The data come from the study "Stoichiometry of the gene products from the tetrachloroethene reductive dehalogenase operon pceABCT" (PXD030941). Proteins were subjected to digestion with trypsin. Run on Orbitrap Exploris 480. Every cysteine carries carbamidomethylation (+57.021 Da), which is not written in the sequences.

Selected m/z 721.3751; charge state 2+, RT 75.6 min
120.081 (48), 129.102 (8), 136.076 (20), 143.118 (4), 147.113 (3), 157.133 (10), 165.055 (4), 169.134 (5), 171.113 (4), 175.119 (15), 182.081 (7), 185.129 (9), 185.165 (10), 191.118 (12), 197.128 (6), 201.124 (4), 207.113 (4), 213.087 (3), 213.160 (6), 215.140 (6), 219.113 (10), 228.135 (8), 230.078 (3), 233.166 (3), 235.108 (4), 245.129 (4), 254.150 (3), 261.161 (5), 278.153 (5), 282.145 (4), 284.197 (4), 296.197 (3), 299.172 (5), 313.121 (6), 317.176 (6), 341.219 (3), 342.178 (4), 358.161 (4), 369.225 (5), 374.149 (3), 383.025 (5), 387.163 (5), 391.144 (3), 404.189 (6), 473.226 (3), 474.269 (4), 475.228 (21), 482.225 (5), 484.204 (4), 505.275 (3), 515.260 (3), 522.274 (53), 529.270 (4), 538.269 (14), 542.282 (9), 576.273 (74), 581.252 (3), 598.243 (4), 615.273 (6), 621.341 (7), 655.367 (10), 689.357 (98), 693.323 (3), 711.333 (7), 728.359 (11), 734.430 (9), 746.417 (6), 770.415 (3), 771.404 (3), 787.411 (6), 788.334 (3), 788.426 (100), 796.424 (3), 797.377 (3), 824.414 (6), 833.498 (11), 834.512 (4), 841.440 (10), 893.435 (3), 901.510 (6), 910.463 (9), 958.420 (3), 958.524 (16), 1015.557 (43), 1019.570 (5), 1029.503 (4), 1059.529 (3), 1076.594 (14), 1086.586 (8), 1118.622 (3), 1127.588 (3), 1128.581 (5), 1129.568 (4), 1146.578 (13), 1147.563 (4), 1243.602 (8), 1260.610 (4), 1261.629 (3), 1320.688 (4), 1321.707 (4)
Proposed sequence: AFM[+15.9949]GWVIVPFMK 99%
Modified residues: oxidation on M3
Elemental formula: C71H104N14O14S2
Theoretical neutral mass: 1440.7298 Da
Bonds covered: 9 of 11
Precursor neutral mass: 1440.736 Da
Order not shown by the fragments: A1-F2, P9-F10
Marked peaks: {"immonium F": 120.08, "y1-H2O": 129.10, "y1": 147.11, "a2": 191.12, "b2": 219.11, "y2": 278.15, "y4": 522.27, "y5": 621.34, "y6": 734.43, "y7": 833.50, "y8": 1019.57, "y9": 1076.59, "b10-H2O": 1146.58}